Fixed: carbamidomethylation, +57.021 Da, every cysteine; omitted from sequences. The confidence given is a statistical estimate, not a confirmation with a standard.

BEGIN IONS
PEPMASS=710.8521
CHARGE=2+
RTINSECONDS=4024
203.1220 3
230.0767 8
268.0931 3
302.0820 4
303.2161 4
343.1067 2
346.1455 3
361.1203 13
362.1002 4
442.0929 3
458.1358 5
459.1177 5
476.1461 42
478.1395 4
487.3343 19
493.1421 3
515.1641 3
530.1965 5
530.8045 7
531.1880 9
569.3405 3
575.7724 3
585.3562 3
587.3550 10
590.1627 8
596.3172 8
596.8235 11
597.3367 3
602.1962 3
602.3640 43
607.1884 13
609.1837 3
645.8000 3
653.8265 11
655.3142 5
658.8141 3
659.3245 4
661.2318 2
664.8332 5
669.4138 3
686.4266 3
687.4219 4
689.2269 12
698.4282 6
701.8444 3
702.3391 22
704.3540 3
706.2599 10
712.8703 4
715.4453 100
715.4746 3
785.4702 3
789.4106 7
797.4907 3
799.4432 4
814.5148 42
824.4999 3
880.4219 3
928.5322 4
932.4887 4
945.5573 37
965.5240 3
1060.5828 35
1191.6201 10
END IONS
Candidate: NDMDMVLDALRK
Probability correct: 0.99
Other candidates: none
PTMs: none | Molecular formula: C58H101N17O20S2 | Precursor error: +3.3 ppm | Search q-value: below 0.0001 | Residues the ladder does not order: A9-L10, R11-K12
Identified fragments:
230.0767	b2
303.2161	y2
343.1067	b3-18
346.1455	int DMV
361.1203	b3
362.1002	int DMD
458.1358	b4-18
459.1177	b4-17
476.1461	b4
487.3343	y4
493.1421	int DMDM
530.8045	y9^2
590.1627	b5-17
596.3172	y10^2
596.8235	y10^2 13C
602.3640	y5
607.1884	b5
653.8265	y11^2
689.2269	b6-17
698.4282	y6-17
701.8444	prec-18^2
702.3391	prec-17^2
706.2599	b6
715.4453	y6
797.4907	y7-17
814.5148	y7
928.5322	y8-17
945.5573	y8
1060.5828	y9
1191.6201	y10

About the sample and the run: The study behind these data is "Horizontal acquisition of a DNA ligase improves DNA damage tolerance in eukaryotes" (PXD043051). Organism: Adineta vaga. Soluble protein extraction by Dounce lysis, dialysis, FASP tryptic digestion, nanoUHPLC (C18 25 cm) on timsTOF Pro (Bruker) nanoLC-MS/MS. The proteins were cleaved with trypsin. MS/MS acquired on timsTOF Pro.